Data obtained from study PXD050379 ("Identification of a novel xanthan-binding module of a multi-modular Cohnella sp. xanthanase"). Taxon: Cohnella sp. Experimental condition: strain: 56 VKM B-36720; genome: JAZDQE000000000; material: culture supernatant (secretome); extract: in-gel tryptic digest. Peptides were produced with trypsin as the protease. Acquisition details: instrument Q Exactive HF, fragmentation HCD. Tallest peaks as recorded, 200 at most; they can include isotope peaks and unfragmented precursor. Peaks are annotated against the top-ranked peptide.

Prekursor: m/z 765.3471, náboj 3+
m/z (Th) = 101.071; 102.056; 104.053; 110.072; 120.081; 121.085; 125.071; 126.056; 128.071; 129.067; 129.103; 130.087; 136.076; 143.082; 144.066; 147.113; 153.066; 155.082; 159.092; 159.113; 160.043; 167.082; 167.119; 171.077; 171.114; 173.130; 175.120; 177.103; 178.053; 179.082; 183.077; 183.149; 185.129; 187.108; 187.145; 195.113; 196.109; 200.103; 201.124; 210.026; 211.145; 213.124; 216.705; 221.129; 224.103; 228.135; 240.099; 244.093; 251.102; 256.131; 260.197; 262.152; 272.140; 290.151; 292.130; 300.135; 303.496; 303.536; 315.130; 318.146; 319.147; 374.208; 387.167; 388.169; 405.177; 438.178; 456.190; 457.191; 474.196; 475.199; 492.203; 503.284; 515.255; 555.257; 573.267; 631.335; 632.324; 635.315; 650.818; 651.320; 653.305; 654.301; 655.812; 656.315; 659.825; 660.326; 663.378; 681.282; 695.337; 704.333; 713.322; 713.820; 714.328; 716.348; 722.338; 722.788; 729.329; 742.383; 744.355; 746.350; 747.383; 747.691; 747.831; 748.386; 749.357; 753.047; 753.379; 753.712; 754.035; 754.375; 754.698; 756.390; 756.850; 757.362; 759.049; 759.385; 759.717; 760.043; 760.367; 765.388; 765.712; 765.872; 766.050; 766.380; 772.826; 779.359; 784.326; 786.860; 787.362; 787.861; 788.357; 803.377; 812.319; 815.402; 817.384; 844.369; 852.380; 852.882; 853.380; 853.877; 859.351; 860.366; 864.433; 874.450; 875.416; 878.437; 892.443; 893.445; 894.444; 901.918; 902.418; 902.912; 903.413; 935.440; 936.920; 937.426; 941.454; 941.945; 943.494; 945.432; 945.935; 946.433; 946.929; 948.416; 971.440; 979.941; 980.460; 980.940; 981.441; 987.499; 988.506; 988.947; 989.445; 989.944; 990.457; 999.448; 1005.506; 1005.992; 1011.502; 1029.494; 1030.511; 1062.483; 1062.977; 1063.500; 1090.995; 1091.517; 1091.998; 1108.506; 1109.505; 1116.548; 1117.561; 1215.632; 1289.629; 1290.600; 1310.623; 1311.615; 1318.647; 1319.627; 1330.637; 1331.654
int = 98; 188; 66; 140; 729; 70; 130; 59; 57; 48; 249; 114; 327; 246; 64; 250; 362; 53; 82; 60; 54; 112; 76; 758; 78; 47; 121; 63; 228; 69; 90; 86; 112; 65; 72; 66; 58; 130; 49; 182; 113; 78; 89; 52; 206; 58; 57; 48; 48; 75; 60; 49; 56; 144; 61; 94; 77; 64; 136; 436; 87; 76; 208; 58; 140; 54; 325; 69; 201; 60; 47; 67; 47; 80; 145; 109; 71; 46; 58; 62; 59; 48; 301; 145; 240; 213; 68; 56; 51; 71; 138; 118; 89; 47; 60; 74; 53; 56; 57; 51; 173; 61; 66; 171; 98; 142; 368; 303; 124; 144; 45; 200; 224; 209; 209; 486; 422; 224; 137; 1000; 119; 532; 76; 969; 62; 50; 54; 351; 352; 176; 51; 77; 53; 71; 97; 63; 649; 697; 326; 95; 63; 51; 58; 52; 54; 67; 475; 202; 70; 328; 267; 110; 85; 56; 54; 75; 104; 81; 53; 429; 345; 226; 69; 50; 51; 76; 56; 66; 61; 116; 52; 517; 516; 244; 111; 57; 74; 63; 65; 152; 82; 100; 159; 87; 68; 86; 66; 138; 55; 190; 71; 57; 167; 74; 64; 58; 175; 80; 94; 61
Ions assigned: 147.11 [y1], 260.20 [y2], 503.28 [y4], 632.32 [y5], 892.44 [y7], 1029.49 [y8], 515.26 [y8++], 1310.62 [y11], 655.81 [y11++], 713.32 [y12++], 786.86 [y13++], 852.38 [y14++], 901.92 [y15++], 945.43 [y16++], 988.95 [y17++], 1062.48 [y18++], 1091.00 [y19++], 171.08 [b2], 318.15 [b3], 405.18 [b4], 129.10 [y1-H2O], 130.09 [y1-NH3], 875.42 [y7-NH3], 936.92 [y16-NH3++], 979.94 [y17-H2O++], 153.07 [b2-H2O], 300.14 [b3-H2O], 387.17 [b4-H2O], 474.20 [b5-H2O], 573.27 [b6-H2O], 143.08 [a2], 290.15 [a3], 159.11 [int SV-CO], 187.11 [int SV], 228.14 [int NI], 244.09 [int EN], 292.13 [int GFS], 102.06 [immonium E], 104.05 [immonium M], 110.07 [immonium H], 120.08 [immonium F], 136.08 [immonium Y], 121.09 [immonium F isotope], 319.15 [b3 isotope], 388.17 [b4-H2O isotope], 475.20 [b5-H2O isotope], 656.32 [y11++ isotope], 713.82 [y12++ isotope], 714.33 [y12++ 2nd isotope], 787.36 [y13++ isotope], 787.86 [y13++ 2nd isotope], 788.36 [y13++ 3rd isotope], 852.88 [y14++ isotope], 853.38 [y14++ 2nd isotope], 853.88 [y14++ 3rd isotope], 893.45 [y7 isotope], 894.44 [y7 2nd isotope], 902.42 [y15++ isotope], 902.91 [y15++ 2nd isotope], 903.41 [y15++ 3rd isotope], 937.43 [y16-NH3++ isotope], 945.94 [y16++ isotope], 946.43 [y16++ 2nd isotope], 946.93 [y16++ 3rd isotope], 989.45 [y17++ isotope], 989.94 [y17++ 2nd isotope], 1062.98 [y18++ isotope], 1311.62 [y11 isotope]
Possible peptides:
1. (ac)-AGFSSVMFDGSHHPYEENIK 80%
Neutral mass: 2293.019 Da